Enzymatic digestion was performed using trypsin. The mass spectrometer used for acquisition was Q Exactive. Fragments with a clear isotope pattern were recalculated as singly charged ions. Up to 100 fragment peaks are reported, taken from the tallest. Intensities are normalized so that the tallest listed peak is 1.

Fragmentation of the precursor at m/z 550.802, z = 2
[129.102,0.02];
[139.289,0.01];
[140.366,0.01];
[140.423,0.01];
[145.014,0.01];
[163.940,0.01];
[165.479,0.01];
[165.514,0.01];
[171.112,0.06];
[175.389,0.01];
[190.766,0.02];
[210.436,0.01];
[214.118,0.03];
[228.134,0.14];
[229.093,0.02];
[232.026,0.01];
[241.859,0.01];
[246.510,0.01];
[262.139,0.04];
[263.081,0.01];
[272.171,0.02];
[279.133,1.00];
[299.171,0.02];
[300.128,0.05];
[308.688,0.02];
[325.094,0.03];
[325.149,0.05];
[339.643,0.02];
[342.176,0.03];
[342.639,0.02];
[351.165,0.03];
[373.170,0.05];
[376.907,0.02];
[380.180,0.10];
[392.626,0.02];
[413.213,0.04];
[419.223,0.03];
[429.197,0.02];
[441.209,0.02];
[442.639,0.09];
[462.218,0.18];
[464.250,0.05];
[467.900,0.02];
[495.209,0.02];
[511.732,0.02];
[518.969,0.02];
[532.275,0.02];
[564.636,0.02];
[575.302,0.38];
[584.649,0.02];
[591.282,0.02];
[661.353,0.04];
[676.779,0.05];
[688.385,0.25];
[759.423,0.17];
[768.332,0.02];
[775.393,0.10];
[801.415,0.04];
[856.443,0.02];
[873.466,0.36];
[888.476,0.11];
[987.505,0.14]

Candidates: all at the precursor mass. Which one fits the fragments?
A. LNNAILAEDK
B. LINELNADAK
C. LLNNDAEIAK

(A)
Counting the matched b and y ions gives 10 for A, 1 for B and 1 for C.

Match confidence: 0.99
Identified fragments: {"129.102": "y1-H2O", "228.134": "b2", "229.093": "int NN", "262.139": "y2", "299.171": "int NAI", "300.128": "int NNA", "325.149": "b3-NH3", "342.176": "b3", "373.170": "y3-H2O", "413.213": "b4", "429.197": "int LAED", "462.218": "y4", "575.302": "y5", "688.385": "y6", "759.423": "y7", "856.443": "y8-NH3", "873.466": "y8", "987.505": "y9"}